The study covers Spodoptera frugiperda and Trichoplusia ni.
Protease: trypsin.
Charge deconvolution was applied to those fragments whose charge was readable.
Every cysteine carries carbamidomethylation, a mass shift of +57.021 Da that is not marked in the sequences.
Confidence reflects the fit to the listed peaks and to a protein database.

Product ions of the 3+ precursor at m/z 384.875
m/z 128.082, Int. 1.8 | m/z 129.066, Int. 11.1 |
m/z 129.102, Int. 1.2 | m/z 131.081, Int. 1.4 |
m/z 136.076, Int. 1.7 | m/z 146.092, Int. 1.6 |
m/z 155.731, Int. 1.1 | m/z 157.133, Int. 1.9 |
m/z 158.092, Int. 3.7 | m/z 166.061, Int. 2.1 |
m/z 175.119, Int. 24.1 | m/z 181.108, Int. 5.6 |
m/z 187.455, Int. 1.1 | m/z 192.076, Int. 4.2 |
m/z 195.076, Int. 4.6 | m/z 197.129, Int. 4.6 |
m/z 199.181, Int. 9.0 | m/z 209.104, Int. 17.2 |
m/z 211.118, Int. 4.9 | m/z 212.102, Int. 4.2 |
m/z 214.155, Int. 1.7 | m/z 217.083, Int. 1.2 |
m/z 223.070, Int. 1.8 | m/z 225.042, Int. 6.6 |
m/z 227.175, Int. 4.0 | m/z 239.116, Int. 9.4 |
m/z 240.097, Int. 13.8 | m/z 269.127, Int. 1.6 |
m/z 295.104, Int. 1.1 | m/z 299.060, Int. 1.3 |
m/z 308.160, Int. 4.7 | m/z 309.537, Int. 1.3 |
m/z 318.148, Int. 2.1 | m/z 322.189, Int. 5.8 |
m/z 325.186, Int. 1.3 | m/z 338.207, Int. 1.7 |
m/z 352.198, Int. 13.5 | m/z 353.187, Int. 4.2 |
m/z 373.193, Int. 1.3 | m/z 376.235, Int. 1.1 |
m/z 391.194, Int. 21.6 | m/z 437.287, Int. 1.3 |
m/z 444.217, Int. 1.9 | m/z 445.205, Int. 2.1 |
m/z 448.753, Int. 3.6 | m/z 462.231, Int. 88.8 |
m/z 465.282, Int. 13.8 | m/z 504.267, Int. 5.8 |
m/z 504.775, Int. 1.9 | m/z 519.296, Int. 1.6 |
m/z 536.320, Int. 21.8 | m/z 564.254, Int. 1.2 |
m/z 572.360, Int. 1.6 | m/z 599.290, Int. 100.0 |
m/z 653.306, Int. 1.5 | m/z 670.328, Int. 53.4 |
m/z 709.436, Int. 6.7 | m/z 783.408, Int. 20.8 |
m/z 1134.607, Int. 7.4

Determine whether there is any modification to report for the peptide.
No, there is none to report.

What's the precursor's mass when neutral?
1151.603 Da, the result of (m/z minus 1.00728) times 3.

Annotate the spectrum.
y1 175.119; y3 391.194; y4 462.231; y5 599.290; y6 670.328; y7 783.408; y8^2+ 448.753; y1-17 158.092; y4-18 444.217; y4-17 445.205; y6-17 653.306; y9-17^2+ 504.267; b2-18 239.116; b2-17 240.097; b3-18 352.198; b4-18 465.282; b5-18 536.320; internal AH-28 181.108; internal LL-28 199.181; internal AH 209.104; internal SE 217.083; internal LL 227.175; internal LAH 322.189

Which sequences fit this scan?
QQLLAHASER, 99%

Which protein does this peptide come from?
SFRICE_000483 (SFRICE_000483, A0A2H1VH60, Spodoptera frugiperda), residues 710 to 719 (shared; other genes: 3).

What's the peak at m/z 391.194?
The annotation at m/z 391.194 is y3, which stands for the last 3 residues (SER), charge 1+.